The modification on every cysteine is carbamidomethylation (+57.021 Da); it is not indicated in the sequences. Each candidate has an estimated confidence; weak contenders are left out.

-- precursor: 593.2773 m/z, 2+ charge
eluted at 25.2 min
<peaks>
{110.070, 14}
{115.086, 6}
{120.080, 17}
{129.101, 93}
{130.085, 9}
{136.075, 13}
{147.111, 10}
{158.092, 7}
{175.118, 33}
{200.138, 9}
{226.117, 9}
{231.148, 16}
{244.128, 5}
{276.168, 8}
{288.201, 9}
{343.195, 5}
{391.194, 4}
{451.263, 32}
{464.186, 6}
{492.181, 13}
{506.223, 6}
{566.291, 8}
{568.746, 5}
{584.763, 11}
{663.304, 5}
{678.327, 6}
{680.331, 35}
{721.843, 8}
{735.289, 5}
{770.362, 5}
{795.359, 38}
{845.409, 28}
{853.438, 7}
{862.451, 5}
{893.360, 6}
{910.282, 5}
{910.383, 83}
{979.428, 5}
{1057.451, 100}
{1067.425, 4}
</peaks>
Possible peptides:
1) KFDDNDYLR (99%)
Formula: C52H76N14O18; Calculated mass: 1184.5462 Da; Intensity explained: 61%; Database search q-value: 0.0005; Protein: TonB-dependent receptor (Fjoh_1260, A5FKG9); Protein positions: 301-309; Observed mass: 1184.540 Da
Marked peaks: 1057.451 y8, 910.383 y7, 795.359 y6, 680.331 y5, 175.118 y1, 451.263 y3, 120.080 F immonium, 136.075 Y immonium, 584.763 precursor-NH3++, 288.201 y2, 566.291 y4, 276.168 b2, 158.092 y1-NH3, 506.223 b4, 893.360 y7-NH3, 663.304 y5-NH3, 735.289 b6, 391.194 b3

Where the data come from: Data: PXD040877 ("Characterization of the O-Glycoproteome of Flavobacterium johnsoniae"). Taxon: Flavobacterium johnsoniae UW101. Conditions of this sample: strain: UW101; material: soluble fraction; extract: SDS-PAGE gel bands, trypsin digest. The proteins had been digested by trypsin. Instrument: Orbitrap Fusion Lumos.